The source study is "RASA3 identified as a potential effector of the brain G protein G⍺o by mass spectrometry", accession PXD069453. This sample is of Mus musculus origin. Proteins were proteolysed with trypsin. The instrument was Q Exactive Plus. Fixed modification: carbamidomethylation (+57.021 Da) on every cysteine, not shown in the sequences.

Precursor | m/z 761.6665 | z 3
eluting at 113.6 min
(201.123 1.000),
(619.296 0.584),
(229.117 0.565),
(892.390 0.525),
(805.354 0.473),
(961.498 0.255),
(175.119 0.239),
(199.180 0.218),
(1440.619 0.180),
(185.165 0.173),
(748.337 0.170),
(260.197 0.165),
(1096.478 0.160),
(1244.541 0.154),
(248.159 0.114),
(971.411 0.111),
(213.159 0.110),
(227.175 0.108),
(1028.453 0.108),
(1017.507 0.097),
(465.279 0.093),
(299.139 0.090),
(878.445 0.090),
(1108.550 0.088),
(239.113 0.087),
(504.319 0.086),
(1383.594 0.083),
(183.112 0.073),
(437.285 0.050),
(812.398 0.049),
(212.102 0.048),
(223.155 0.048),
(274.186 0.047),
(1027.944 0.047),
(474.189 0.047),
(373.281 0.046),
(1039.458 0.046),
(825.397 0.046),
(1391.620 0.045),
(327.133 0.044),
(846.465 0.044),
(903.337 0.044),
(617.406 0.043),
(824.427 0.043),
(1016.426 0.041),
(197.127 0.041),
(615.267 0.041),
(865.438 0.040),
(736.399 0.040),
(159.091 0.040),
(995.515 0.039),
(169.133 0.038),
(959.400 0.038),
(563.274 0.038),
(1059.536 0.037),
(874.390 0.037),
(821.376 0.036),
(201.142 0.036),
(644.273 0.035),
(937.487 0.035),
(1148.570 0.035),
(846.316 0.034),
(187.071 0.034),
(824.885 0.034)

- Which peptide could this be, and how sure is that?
  DLLGCFHGGTEGFSGEGCQVR, probability 0.99

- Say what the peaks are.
  y1 at 175.119, y2 at 274.186, y5 at 619.296, y6 at 748.337, y7 at 805.354, y8 at 892.390, y9 at 1039.458, y10 at 1096.478, y13 at 1383.594, y14 at 1440.619, y18 2+ at 971.411, y19 2+ at 1027.944, b2 at 229.117, b12 at 1244.541, b13 at 1391.620, y8-H2O at 874.390, a2 at 201.123, int EG at 187.071, int LL-CO at 199.180, int LL at 227.175, y19 2+ 13C at 1028.453

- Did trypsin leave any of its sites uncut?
  No site was missed.

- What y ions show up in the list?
  y1, y2, y5, y6, y7, y8, y9, y10, y13, y14, y18 and y19.